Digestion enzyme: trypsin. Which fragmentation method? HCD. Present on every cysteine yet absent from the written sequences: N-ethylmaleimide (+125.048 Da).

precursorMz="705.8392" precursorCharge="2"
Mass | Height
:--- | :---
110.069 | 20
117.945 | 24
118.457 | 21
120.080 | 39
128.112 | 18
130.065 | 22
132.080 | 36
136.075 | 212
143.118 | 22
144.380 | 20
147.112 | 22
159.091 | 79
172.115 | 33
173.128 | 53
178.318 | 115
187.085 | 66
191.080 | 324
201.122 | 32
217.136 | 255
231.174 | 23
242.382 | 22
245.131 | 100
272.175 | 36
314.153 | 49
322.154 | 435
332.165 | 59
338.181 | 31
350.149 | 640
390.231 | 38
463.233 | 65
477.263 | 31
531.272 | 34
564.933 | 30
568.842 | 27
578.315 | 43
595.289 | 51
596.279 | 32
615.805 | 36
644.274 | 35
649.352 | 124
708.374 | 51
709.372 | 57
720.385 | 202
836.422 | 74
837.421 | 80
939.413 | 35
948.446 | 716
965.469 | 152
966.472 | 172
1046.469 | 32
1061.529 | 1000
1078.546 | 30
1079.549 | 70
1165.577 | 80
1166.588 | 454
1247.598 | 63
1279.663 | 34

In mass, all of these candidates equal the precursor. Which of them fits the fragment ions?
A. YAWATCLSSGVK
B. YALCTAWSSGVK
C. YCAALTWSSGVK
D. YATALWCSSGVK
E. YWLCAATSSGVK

E, that is, YWLCAATSSGVK. b and y ions with a match: 4 for A, 4 for B, 4 for C, 4 for D and 12 for E.

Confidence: 99%
Interpreted peaks:
  136.075 immonium Y
  147.112 y1
  159.091 immonium W
  322.154 a2
  350.149 b2
  390.231 y4
  463.233 b3
  477.263 y5
  531.272 y10++
  578.315 y6
  615.805 y11-NH3++
  649.352 y7
  720.385 y8
  948.446 y9
  1061.529 y10
  1247.598 y11